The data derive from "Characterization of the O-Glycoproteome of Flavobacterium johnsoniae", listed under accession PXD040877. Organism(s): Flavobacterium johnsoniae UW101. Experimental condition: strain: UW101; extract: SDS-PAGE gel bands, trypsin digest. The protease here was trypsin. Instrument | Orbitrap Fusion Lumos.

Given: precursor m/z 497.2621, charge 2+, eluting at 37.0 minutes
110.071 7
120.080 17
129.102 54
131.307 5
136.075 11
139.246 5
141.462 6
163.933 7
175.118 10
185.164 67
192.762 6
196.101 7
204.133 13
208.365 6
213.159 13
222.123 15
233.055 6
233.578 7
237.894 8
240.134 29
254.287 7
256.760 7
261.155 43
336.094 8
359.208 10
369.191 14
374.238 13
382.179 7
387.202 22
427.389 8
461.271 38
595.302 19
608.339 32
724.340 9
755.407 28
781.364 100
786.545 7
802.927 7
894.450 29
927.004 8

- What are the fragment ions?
  y1+ 175.118; y4+ 595.302; y5+ 724.340; y6+ 781.364; y7+ 894.450; b2+ 213.159; y6-H2O++ 382.179; a2+ 185.164; imm. F 120.080

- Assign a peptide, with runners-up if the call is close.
  VLGEFC(cam)LR
Assignment confidence: secure, 99%

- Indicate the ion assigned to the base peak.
  m/z 781.364: y6+, the last 6 residues (GEFCLR), charge 1+.

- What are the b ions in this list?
  b2.

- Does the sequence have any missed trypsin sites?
  Missed cleavages: none.